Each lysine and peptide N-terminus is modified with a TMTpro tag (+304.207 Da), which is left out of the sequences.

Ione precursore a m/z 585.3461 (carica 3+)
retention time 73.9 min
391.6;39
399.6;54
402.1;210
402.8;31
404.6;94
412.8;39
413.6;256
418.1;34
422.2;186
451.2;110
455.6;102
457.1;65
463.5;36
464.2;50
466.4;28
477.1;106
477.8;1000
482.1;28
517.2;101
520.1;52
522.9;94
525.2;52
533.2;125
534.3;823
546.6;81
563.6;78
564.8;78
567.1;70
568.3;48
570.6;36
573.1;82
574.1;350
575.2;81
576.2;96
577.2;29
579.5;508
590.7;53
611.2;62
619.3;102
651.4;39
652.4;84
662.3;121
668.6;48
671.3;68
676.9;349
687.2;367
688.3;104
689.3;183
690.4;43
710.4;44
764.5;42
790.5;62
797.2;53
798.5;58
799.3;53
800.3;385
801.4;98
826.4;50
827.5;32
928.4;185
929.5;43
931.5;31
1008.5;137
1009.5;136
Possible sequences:
- IVATHQLLGDVQR	high
Mass error: -0.4 ppm | Explained intensity: 68% | Protein match: PHD finger protein 20 (PHF20, Q9BVI0) | Residues whose order the peaks leave open: V2-T4, V11-Q12
Peak identities:
y3 402.1
b5^2 413.6
b1 418.1
b6^2 477.8
y4 517.2
y9^2 533.2
b7^2 534.3
y5 574.1
y5 isotope 575.2
precursor-H2O^3 579.5
b8^2 590.7
b9^2 or y11^2 619.3
b4-H2O 671.3
b10^2 676.9
y6 687.2
y6 isotope 688.3
b4 689.3
b4 isotope 690.4
b12^2 790.5
y7 800.3
y7 isotope 801.4
b5 826.4
b5 isotope 827.5
y8 928.4
y8 isotope 929.5

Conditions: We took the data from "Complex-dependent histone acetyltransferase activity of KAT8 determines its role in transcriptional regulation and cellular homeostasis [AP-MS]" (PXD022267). Species: Homo sapiens. Recorded for this sample: strain: THP-1; material: cells, anti-FLAG immunoprecipitate; treatment: anti-FLAG pull-down; mixed bait: parental, FLAG-KANSL2, FLAG-KANSL3, FLAG-KAT8. Digestion was done with trypsin. Setup: Orbitrap Fusion Lumos, CID. Fragments were measured at unit resolution, so match them within 0.5 m/z.